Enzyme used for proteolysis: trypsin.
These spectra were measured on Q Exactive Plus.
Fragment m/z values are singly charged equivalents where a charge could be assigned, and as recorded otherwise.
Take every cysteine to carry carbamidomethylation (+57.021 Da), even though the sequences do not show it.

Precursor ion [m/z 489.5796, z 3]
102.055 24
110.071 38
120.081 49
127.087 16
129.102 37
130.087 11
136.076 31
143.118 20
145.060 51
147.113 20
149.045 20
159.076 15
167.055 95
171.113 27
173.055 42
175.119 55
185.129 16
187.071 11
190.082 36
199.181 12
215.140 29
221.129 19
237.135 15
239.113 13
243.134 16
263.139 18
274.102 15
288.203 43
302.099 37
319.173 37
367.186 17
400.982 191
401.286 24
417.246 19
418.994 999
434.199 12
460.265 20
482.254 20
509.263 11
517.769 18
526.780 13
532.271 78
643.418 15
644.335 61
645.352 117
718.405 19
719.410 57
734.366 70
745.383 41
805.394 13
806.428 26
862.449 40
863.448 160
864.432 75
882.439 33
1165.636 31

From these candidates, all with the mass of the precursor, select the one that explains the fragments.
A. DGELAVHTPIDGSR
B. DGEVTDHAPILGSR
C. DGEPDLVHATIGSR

A
Ion types: b and y; matched: 10 for A, 5 for B and 5 for C.

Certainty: 99%
Labelled peaks: y8-H2O at 864.432 | y6 at 644.335 | y1 at 175.119 | a2 at 145.060 | b2 at 173.055 | y7 at 745.383 | imm. H at 110.071 | b3 at 302.099 | y3 at 319.173 | y8 at 882.439 | y11 at 1165.636 | imm. E at 102.055 | y9-H2O(2+) at 482.254 | y10-H2O(2+) at 517.769 | a3 at 274.102 | b8-H2O at 805.394 | y10(2+) at 526.780 | y4 at 434.199